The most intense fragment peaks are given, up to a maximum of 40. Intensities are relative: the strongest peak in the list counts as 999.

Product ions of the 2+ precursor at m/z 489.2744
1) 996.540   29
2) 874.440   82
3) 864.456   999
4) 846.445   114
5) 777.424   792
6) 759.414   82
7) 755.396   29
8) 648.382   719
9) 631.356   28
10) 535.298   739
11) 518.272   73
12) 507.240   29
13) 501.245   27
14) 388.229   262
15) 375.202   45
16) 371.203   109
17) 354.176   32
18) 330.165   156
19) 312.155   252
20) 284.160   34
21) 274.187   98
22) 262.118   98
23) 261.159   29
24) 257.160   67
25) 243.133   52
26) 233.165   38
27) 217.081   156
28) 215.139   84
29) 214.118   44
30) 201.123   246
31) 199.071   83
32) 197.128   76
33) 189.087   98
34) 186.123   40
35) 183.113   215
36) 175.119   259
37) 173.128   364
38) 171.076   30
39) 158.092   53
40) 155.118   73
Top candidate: LSELFNVR (confidence 99%)
Modified residues: none | Monoisotopic mass: 976.5342 Da | Backbone bonds with an ion: 7 of 7 | Source protein: D-isomer specific 2-hydroxyacid dehydrogenase family protein (SPO0632, Q5LVR8) | Protein positions: 22-29 | Protein's organism: Ruegeria pomeroyi | Observed mass: 976.534 Da
What each peak is: 175.119 [y1]; 274.187 [y2]; 388.229 [y3]; 535.298 [y4]; 648.382 [y5]; 777.424 [y6]; 864.456 [y7]; 201.123 [b2]; 330.165 [b3]; 158.092 [y1-NH3]; 257.160 [y2-NH3]; 371.203 [y3-NH3]; 518.272 [y4-NH3]; 631.356 [y5-NH3]; 759.414 [y6-H2O]; 846.445 [y7-H2O]; 183.113 [b2-H2O]; 312.155 [b3-H2O]; 173.128 [a2]; 186.123 [int. NV-CO]; 189.087 [int. SE-CO]; 199.071 [int. SE-H2O]; 214.118 [int. NV]; 215.139 [int. EL-CO]; 217.081 [int. SE]; 233.165 [int. LF-CO]; 243.133 [int. EL]; 261.159 [int. LF]; 262.118 [int. FN]; 375.202 [int. LFN]

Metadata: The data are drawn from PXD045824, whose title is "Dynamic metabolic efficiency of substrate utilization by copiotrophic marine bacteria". Organisms in this study: Alteromonas macleodii and Ruegeria pomeroyi DSS-3. Experimental condition: strain: DSS-3; material: cells; medium: acetate. Digested with trypsin. The mass spectrometer was Orbitrap Fusion.